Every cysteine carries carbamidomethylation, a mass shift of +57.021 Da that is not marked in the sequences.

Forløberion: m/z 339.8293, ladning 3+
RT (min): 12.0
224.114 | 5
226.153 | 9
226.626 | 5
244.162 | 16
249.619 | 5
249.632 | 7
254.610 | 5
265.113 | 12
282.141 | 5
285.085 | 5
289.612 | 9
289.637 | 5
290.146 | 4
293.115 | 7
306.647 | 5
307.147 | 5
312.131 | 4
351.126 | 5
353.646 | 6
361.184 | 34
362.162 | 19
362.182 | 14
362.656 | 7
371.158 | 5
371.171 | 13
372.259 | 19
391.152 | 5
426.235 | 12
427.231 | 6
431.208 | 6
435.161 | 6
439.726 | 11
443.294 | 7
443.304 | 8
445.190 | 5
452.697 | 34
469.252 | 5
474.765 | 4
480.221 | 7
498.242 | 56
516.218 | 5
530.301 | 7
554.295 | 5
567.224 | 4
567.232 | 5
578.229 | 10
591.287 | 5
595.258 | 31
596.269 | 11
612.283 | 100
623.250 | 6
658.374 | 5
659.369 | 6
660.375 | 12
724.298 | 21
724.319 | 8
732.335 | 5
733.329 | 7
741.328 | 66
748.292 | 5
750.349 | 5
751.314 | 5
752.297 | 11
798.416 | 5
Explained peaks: 290.146 = y2 +DR, 361.184 = y3 +A, 498.242 = y4 +H, 612.283 = y5 +N, 306.647 = y5(2+), 741.328 = y6 +E, 371.171 = y6(2+), 452.697 = y7(2+) +Y, 595.258 = y5-NH3, 724.298 = y6-NH3, 362.162 = y6-H2O(2+), 362.656 = y6-NH3(2+), 293.115 = YE internal
Leading candidate: LYENHADR, probability 99%
Modifications: none
Mass error: -1.5 ppm
Cleavages seen: 6 of 7
Protein match: Tetratricopeptide repeat protein (NEF87_004034, A0ABY6HYW2)
Taxon: Candidatus Lokiarchaeum
Precursor neutral mass: 1016.466 Da

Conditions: The sample was obtained from Candidatus Lokiarchaeum ossiferum. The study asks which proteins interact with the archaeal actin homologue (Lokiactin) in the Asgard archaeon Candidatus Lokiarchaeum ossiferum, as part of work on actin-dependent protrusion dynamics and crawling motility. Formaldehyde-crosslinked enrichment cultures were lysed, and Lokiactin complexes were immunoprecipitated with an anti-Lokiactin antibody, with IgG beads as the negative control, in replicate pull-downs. Digest: trypsin. Note that the instrument was timsTOF HT.